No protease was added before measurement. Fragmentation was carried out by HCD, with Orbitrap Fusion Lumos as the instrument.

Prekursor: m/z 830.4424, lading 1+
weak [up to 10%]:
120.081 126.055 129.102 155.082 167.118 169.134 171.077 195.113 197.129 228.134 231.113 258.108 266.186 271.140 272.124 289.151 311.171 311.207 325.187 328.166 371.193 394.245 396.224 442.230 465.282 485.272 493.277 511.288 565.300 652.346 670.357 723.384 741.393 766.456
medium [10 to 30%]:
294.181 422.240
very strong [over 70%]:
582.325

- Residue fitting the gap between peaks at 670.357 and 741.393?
  Gap: 71.036 | Match: alanine (A) | Residue mass: 71.037

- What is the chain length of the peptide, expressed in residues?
  Its length is 8 residues.

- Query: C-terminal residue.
  Alanine, i.e. A.

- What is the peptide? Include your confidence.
  FTPPVQAA
ID confidence: very strong, 99%

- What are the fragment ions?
  582.325 [y6+] | 422.240 [int(PPVQ)] | 294.181 [int(PPV)] | 493.277 [int(PPVQA)] | 485.272 [y5+] | 325.187 [int(PVQ)] | 396.224 [int(PVQA)] | 271.140 [y3-H2O+] | 289.151 [y3+] | 565.300 [y6-NH3+] | 195.113 [int(PP)] | 169.134 [int(PV-CO)] | 670.357 [b6+] | 197.129 [int(PV)] | 652.346 [b6-H2O+] | 228.134 [int(VQ)] | 120.081 [imm F] | 723.384 [b7-H2O+] | 741.393 [b7+] | 167.118 [int(PP-CO)] | 371.193 [y4-NH3+]

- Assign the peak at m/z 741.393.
  m/z 741.393 = b7+; the first 7 residues (FTPPVQA), charge 1+.

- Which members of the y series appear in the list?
  y3, y5 and y6.

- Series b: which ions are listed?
  b6 and b7.

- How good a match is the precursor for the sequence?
  theoretical_mz=830.4407; error=+2.1 ppm.